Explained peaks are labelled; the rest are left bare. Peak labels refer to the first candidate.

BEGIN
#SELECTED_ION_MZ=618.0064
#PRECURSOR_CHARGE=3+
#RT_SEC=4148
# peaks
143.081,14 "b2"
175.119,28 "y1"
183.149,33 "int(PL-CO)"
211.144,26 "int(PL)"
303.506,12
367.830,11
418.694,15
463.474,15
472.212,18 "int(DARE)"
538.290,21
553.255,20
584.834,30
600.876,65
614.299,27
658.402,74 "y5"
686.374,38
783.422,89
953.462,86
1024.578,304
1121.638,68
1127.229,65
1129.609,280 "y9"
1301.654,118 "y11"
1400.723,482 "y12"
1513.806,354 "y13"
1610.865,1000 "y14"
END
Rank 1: AAVPLVGDAREDWAILR - very strong
PTMs: none
Formula: C83H134N24O24
Calculated monoisotopic mass: 1851.0003 Da
Precursor error: -1.6 ppm
Share of listed intensity explained: 74%
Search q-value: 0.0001
Neutral mass: 1850.997 Da

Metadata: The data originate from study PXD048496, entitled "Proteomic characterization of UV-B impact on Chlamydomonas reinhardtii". Source organism: Chlamydomonas reinhardtii. Conditions of this sample: material: cells, membrane-enriched pellet; treatment: UV-B; time: 16 h; medium: High Salt Medium. Proteins were cut into peptides with trypsin. MS/MS acquired on Q Exactive HF.